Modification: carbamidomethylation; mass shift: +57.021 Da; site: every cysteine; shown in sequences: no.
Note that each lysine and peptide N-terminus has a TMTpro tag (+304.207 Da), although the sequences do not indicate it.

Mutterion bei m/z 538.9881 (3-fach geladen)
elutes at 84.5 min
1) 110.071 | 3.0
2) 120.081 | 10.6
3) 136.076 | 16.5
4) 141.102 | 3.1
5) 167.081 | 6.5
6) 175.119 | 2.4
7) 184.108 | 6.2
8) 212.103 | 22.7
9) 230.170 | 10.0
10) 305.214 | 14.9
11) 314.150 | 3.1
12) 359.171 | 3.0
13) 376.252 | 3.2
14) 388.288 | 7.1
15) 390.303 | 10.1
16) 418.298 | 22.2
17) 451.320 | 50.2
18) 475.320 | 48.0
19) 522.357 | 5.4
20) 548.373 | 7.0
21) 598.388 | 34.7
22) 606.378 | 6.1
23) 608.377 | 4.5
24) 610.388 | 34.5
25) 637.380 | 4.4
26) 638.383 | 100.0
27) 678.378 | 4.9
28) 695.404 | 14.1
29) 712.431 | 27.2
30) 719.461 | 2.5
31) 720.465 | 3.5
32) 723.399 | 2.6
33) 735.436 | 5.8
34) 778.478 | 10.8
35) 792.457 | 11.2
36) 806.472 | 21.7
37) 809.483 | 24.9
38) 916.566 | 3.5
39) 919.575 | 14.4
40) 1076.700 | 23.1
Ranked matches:
1. IGYPAPNFK: very high, 99%
Mods: only the fixed ones
Precursor error: -0.1 ppm
Share of listed intensity explained: 80%
Bond coverage: 8 of 8
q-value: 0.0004
From protein: Peroxiredoxin-1 (Prdx1, P35700)
Species: Mus musculus
Assignments: 120.081 (F immonium), 136.076 (Y immonium), 184.108 (int. PN-CO), 212.103 (int. PN), 305.214 (tag ion), 359.171 (int. PNF), 390.303 (a1), 418.298 (b1), 451.320 (y1), 475.320 (b2), 598.388 (y2), 610.388 (a3), 638.383 (b3), 695.404 (y3-NH3), 712.431 (y3), 735.436 (b4), 778.478 (a5), 792.457 (y4-NH3), 806.472 (b5), 809.483 (y4)

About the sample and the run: Source species: Mus musculus. Recorded for this sample: material: chondrocytes; extract: total protein (unenriched); fraction: 07. The proteins were cleaved with trypsin. Instrument = Orbitrap Fusion Lumos.